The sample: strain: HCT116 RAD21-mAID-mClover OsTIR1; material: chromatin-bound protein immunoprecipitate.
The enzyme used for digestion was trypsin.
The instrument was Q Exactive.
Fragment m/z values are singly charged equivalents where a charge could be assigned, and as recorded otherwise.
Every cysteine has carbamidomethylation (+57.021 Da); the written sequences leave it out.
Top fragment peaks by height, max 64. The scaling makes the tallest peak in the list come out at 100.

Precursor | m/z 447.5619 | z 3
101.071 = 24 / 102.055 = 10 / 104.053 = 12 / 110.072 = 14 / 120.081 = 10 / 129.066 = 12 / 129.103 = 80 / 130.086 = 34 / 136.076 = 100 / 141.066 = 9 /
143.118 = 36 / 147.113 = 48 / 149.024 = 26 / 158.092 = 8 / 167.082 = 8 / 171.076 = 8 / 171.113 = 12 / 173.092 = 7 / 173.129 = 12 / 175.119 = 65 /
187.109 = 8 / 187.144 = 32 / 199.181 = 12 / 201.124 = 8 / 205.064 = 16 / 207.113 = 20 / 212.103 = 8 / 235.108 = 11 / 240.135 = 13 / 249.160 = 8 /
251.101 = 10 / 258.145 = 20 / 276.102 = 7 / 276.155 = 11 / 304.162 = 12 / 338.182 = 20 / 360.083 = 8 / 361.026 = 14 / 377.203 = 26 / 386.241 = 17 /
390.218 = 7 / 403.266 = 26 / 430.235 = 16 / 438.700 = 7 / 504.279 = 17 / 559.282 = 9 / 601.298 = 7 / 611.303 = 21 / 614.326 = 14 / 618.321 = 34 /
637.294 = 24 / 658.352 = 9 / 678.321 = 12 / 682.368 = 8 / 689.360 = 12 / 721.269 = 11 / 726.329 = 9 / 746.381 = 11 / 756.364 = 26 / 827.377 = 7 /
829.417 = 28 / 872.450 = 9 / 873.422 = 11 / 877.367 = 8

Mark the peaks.
147.113 -> y1, 276.155 -> y2, 377.203 -> y3, 611.303 -> y5, 726.329 -> y6, 827.377 -> y7, 386.241 -> b4, 129.103 -> y1-H2O, 130.086 -> y1-NH3, 258.145 -> y2-H2O, 101.071 -> Q immonium, 102.055 -> E immonium, 136.076 -> Y immonium

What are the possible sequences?
* KSGLQTDYATEK (0.99)